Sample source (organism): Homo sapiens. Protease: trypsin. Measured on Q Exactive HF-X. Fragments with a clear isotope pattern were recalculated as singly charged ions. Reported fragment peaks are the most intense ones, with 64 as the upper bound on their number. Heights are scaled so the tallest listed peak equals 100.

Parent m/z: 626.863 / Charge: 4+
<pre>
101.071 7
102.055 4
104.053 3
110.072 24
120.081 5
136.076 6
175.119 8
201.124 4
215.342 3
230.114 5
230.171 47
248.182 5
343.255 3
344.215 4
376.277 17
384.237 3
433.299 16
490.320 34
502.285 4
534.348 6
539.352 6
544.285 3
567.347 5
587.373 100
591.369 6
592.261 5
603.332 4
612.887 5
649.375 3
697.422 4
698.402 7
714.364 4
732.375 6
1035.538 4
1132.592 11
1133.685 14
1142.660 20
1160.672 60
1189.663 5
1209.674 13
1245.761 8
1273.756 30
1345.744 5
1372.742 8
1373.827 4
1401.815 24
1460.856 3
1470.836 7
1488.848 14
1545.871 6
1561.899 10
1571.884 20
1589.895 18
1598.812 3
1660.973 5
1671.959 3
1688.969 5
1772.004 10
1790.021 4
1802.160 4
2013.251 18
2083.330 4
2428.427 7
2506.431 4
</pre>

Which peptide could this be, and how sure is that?
[+229.1629]-NTGTEAK[+229.1629]IQSTVTQPGGK[+229.1629]
Estimated probability: 0.99

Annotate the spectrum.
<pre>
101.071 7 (imm(Q))
102.055 4 (imm(E))
104.053 3 (?)
110.072 24 (?)
120.081 5 (?)
136.076 6 (?)
175.119 8 (?)
201.124 4 (internal TV)
215.342 3 (?)
230.114 5 (internal TQ)
230.171 47 (cleaved tag)
248.182 5 (?)
343.255 3 (?)
344.215 4 (b1)
376.277 17 (y1)
384.237 3 (?)
433.299 16 (y2)
490.320 34 (y3)
502.285 4 (b3)
534.348 6 (?)
539.352 6 (?)
544.285 3 (?)
567.347 5 (?)
587.373 100 (y4)
591.369 6 (?)
592.261 5 (?)
603.332 4 (b4)
612.887 5 (?)
649.375 3 (?)
697.422 4 (?)
698.402 7 (y5-17)
714.364 4 (b5-18)
732.375 6 (b5)
1035.538 4 (?)
1132.592 11 (?)
1133.685 14 (?)
1142.660 20 (b7-18)
1160.672 60 (b7)
1189.663 5 (?)
1209.674 13 (?)
1245.761 8 (a8)
1273.756 30 (b8)
1345.744 5 (?)
1372.742 8 (?)
1373.827 4 (a9)
1401.815 24 (b9)
1460.856 3 (a10)
1470.836 7 (b10-18)
1488.848 14 (b10)
1545.871 6 (?)
1561.899 10 (a11)
1571.884 20 (b11-18)
1589.895 18 (b11)
1598.812 3 (?)
1660.973 5 (a12)
1671.959 3 (?)
1688.969 5 (b12)
1772.004 10 (b13-18)
1790.021 4 (b13)
1802.160 4 (?)
2013.251 18 (?)
2083.330 4 (?)
2428.427 7 (?)
2506.431 4 (?)
</pre>

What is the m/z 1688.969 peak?
m/z 1688.969: b12, the first 12 residues (NTGTEAKIQSTV), charge 1+.

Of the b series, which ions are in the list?
b1, b3, b4, b5, b7, b8, b9, b10, b11, b12 and b13.

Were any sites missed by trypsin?
The missed-cleavage count is 1, with no cut after K7.